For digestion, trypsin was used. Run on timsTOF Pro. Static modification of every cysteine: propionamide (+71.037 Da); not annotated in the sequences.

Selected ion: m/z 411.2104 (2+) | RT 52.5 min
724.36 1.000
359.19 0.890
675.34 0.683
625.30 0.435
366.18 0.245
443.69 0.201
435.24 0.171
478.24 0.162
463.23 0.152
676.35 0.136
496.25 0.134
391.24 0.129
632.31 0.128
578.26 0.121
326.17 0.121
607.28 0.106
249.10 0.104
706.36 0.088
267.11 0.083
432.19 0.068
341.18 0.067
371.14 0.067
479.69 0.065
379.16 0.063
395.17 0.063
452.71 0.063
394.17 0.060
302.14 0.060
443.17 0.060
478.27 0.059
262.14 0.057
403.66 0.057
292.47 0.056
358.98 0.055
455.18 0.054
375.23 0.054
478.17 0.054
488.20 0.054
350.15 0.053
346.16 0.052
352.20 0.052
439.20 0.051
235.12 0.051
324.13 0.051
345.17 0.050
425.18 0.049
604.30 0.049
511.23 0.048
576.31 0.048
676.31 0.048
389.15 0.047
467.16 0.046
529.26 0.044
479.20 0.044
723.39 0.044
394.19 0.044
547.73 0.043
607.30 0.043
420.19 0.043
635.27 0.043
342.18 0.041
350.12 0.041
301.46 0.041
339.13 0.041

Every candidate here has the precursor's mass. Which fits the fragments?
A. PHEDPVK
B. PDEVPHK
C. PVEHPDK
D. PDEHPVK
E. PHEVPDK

Candidate C, PVEHPDK. For the b and y ions, the match counts are 3 for A, 1 for B, 7 for C, 2 for D and 5 for E.

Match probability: 99%
Annotated peaks: 262.14 y2, 359.19 y3, 496.25 y4, 625.30 y5, 724.36 y6, 326.17 b3, 463.23 b4, 341.18 y3-H2O, 478.24 y4-H2O, 607.28 y5-H2O, 706.36 y6-H2O, 435.24 a4, 235.12 internal HP, 267.11 internal EH, 350.15 internal HPD, 366.18 internal VEH